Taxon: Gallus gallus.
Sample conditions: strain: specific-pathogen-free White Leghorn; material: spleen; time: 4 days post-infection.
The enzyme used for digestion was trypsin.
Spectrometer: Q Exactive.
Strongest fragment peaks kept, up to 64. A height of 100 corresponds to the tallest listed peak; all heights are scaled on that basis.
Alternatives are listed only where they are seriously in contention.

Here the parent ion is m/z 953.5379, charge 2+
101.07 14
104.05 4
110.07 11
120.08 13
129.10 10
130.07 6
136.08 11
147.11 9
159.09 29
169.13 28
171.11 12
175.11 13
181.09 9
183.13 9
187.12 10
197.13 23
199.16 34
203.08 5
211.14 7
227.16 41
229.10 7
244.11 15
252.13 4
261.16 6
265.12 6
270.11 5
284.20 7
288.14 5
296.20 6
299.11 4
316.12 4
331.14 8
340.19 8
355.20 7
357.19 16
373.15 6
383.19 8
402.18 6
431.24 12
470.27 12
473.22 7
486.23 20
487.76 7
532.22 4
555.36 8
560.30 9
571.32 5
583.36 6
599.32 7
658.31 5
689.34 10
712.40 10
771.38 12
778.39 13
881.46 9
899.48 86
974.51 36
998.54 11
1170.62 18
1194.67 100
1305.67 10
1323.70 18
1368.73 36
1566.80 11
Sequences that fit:
- LLLGWEPVVPLEEGLNK (99%)
Chemical formula: C90H144N20O25; Theoretical neutral mass: 1905.0612 Da; Precursor error: +0.1 ppm; Intensity explained: 44%; Backbone bonds with an ion: 9 of 16; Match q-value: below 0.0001; Protein match: UDP-glucuronic acid decarboxylase 1 (UXS1, E1BV28); Order not shown by the fragments: G4-W5, P7-V8, P10-L11, E13-L15
Assignments:
129.10,y1-H2O
147.11,y1
159.09,imm(W)
261.16,y2
284.20,int. LLG
296.20,int. PVV
340.19,int. PLE
357.19,int. LGW
373.15,int. GWE
470.27,int. LLGW
486.23,int. LGWE
555.36,a5
560.30,y5
583.36,b5
689.34,y6
712.40,b6
899.48,y8
998.54,y9
1194.67,y11
1323.70,y12
1566.80,y14